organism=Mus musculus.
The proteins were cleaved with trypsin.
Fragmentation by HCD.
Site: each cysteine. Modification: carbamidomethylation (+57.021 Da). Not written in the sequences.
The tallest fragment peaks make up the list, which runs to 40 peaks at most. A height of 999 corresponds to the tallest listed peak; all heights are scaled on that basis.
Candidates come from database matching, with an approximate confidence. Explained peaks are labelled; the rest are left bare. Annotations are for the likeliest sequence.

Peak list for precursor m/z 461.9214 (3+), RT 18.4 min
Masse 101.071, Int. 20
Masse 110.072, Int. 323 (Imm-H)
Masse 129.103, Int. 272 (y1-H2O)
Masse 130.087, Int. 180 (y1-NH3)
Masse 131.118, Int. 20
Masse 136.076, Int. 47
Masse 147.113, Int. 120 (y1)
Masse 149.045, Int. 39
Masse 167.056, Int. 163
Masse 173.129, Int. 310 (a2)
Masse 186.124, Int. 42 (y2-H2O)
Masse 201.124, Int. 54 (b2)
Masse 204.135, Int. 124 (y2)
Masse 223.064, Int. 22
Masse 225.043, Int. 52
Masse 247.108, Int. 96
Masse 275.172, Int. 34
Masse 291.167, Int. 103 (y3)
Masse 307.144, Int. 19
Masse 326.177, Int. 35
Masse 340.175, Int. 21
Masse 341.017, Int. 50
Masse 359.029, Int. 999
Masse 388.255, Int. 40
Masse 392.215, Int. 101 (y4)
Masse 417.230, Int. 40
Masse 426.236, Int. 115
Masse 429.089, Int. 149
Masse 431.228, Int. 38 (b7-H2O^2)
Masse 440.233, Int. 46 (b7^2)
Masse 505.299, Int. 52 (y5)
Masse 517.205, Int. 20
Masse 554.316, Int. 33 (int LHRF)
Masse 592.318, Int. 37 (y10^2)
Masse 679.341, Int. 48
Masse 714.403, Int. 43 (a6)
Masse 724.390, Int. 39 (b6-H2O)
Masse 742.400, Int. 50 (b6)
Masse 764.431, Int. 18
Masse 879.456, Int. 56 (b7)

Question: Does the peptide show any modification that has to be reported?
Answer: Modifications to report: none.

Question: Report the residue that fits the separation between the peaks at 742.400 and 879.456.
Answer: Observed 137.056, residue mass 137.059, matched to histidine (H).

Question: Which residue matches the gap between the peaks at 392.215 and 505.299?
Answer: gap=113.084; residue=leucine or isoleucine (L/I); residue mass=113.084

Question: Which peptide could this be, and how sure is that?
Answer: SLHRFTHITSGK 0.99

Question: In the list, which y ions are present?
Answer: y1, y2, y3, y4, y5 and y10.

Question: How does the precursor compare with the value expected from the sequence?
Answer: Calculation gives m/z 461.9212, hence an error of +0.4 ppm.

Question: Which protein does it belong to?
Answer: N-acetylgalactosaminyltransferase 7 (Galnt7, Q80VA0), residues 613 to 624.